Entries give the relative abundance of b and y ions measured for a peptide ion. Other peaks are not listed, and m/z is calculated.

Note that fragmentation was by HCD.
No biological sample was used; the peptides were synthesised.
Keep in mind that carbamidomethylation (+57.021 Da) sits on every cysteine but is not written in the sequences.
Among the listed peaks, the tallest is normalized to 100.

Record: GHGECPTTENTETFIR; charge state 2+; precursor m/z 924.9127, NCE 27
175.119 14.0 <y1>
195.088 85.0 <b2>
252.109 20.0 <b3>
288.203 5.0 <y2>
381.152 39.0 <b4>
435.271 7.0 <y3>
536.319 14.0 <y4>
541.182 64.0 <b5>
654.825 4.0 <y11++>
665.362 9.0 <y5>
734.840 6.0 <y12++>
739.283 4.0 <b7>
766.409 5.0 <y6>
827.872 7.0 <y14++>
880.452 14.0 <y7>
896.402 12.0 <y15++>
969.373 7.0 <b9>
1009.495 12.0 <y8>
1083.416 3.0 <b10>
1110.543 11.0 <y9>
1211.590 6.0 <y10>
1308.643 100.0 <y11>
1468.674 37.0 <y12>
1597.716 10.0 <y13>
1654.738 55.0 <y14>

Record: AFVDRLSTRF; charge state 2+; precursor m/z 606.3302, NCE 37
166.086 23.1 <y1>
219.113 100.0 <b2>
390.230 100.0 <y6++>
423.235 7.7 <y3>
497.277 15.4 <y8++>
510.267 38.5 <y4>
523.791 53.9 <b9++>
570.812 7.7 <y9++>
589.309 30.8 <b5>
623.351 46.1 <y5>
702.393 7.7 <b6>
789.425 15.4 <b7>
890.473 15.4 <b8>

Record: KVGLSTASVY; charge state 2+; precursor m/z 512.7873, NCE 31
182.081 100.0 <y1>
228.171 2.0 <b2>
281.150 11.0 <y2>
372.716 3.0 <b8++>
398.276 6.0 <b4>
485.308 5.0 <b5>
586.356 6.0 <b6>
657.393 12.0 <b7>
744.425 32.0 <b8>
843.493 26.0 <b9>

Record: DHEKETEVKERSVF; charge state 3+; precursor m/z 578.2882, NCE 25
166.086 34.8 <y1>
253.093 50.0 <b2>
382.136 15.2 <b3>
383.216 21.7 <y6++>
432.751 100.0 <y7++>
435.185 6.5 <b7++>
484.720 10.9 <b8++>
547.796 34.8 <y9++>
548.767 15.2 <b9++>
612.317 13.0 <y10++>
637.330 30.4 <y5>
639.273 6.5 <b5>
676.364 43.5 <y11++>
740.886 97.8 <y12++>
765.425 30.4 <y6>
784.389 19.6 <b13++>
864.494 6.5 <y7>
869.364 32.6 <b7>
968.432 8.7 <b8>

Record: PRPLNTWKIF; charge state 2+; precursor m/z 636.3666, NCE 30
166.086 17.0 <y1>
254.161 20.0 <b2>
279.170 20.0 <y2>
340.198 3.0 <b6++>
407.265 10.0 <y3>
433.238 9.0 <b7++>
464.298 2.0 <b4>
497.285 44.0 <b8++>
553.827 100.0 <b9++>
578.341 7.0 <b5>
679.389 25.0 <b6>
865.468 79.0 <b7>
993.563 41.0 <b8>
1018.572 3.0 <y8>

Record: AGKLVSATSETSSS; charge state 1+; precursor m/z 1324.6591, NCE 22
469.313 29.0 <b5>
556.345 14.0 <b6>
627.382 36.0 <b7>
728.430 55.0 <b8>
815.462 18.0 <b9>
856.353 47.0 <y9>
944.505 100.0 <b10>
955.421 15.0 <y10>
1045.552 95.0 <b11>
1068.505 13.0 <y11>
1132.584 83.0 <b12>
1219.616 95.0 <b13>

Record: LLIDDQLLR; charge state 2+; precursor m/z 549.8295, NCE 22
175.119 6.0 <y1>
227.175 75.0 <b2>
288.203 4.0 <y2>
340.259 8.0 <b3>
401.287 3.0 <y3>
436.745 27.0 <y7++>
455.286 3.0 <b4>
493.287 9.0 <y8++>
529.346 4.0 <y4>
570.313 2.0 <b5>
644.373 9.0 <y5>
698.372 2.0 <b6>
759.400 44.0 <y6>
811.456 2.0 <b7>
872.484 100.0 <y7>
924.540 2.0 <b8>
985.568 6.0 <y8>

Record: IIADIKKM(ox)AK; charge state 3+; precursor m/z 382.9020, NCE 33
147.113 100.0 <y1>
218.150 26.0 <y2>
227.175 27.0 <b2>
311.191 17.0 <y5++>
365.185 48.0 <y3>
367.733 78.0 <y6++>
425.247 38.0 <y7++>
460.765 90.0 <y8++>
493.280 83.0 <y4>
517.307 42.0 <y9++>
621.375 73.0 <y5>
734.459 23.0 <y6>
849.486 32.0 <y7>
920.523 22.0 <y8>

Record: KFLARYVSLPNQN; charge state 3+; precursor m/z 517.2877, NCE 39
133.061 100.0 <y1>
261.119 9.0 <y2>
276.171 7.0 <b2>
308.700 3.0 <b5++>
389.255 4.0 <b3>
390.232 6.0 <b6++>
439.766 14.0 <b7++>
472.215 3.0 <y4>
483.282 46.0 <b8++>
539.824 53.0 <b9++>
588.350 7.0 <b10++>
616.393 8.0 <b5>
645.372 3.0 <b11++>
779.456 7.0 <b6>
878.525 13.0 <b7>
965.557 35.0 <b8>
1078.641 38.0 <b9>
1289.736 5.0 <b11>

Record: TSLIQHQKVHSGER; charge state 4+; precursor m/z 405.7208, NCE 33
175.119 29.0 <y1>
181.095 1.0 <y3++>
189.087 24.0 <b2>
224.611 2.0 <y4++>
293.141 35.0 <y5++>
302.171 4.0 <b3>
304.162 3.0 <y2>
342.675 6.0 <y6++>
359.856 20.0 <y9+++>
361.183 21.0 <y3>
402.543 6.0 <y10+++>
406.722 12.0 <y7++>
440.237 40.0 <y11+++>
448.215 89.0 <y4>
470.752 15.0 <y8++>
477.932 23.0 <y12+++>
506.943 23.0 <y13+++>
539.281 100.0 <y9++>
585.274 82.0 <y5>
603.310 20.0 <y10++>
630.346 6.0 <b11++>
659.852 35.0 <y11++>
684.342 40.0 <y6>
723.378 1.0 <b13++>
812.437 35.0 <y7>
940.496 29.0 <y8>
1077.555 6.0 <y9>

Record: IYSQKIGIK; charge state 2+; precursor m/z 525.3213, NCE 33
147.113 16.0 <y1>
260.197 2.0 <y2>
277.155 16.0 <b2>
317.218 13.0 <y3>
364.187 2.0 <b3>
387.248 12.0 <y7++>
430.302 22.0 <y4>
468.779 27.0 <y8++>
558.397 17.0 <y5>
620.340 8.0 <b5>
686.456 11.0 <y6>
733.424 2.0 <b6>
773.488 100.0 <y7>
790.446 9.0 <b7>
903.530 1.0 <b8>
936.551 39.0 <y8>

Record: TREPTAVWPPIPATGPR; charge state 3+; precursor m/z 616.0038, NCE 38
175.119 8.0 <y1>
258.156 5.0 <b2>
272.172 1.0 <y2>
299.669 15.0 <y6++>
329.193 2.0 <y3>
387.199 8.0 <b3>
404.737 1.0 <y8++>
430.241 7.0 <y4>
453.264 44.0 <y9++>
471.246 7.0 <b8++>
501.278 8.0 <y5>
519.772 5.0 <b9++>
585.299 5.0 <b5>
598.331 100.0 <y6>
656.336 44.0 <b6>
711.415 12.0 <y7>
755.405 69.0 <b7>
808.468 97.0 <y8>
905.520 70.0 <y9>
941.484 31.0 <b8>
1091.600 3.0 <y10>